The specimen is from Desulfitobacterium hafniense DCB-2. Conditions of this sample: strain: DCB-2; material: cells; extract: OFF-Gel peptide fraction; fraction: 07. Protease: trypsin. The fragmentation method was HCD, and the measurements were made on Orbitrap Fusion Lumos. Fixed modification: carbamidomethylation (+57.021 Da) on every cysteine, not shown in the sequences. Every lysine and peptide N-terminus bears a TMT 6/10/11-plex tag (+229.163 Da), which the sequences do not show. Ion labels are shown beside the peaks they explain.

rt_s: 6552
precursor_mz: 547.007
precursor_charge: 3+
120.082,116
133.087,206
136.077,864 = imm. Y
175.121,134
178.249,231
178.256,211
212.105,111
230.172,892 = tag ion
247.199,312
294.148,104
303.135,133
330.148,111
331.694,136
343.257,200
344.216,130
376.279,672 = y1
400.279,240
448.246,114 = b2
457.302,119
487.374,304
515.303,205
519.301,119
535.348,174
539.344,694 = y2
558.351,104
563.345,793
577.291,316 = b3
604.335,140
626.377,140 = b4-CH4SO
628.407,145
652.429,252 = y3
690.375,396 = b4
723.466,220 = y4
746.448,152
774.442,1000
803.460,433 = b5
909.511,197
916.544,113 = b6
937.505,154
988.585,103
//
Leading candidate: AM[Oxidation]EIILAIYK
Assignment confidence: 99%
Modifications: oxidation on M2 | Molecular formula: C71[13C]8H133N13[15N]2O19S | Calculated mass: 1637.9832 Da | Matched intensity: 46% | Cleavages seen: 8 of 9 | From protein: Oxidoreductase domain protein (Dhaf_4503, B8FWK6) | Order taken from the database: A1-M2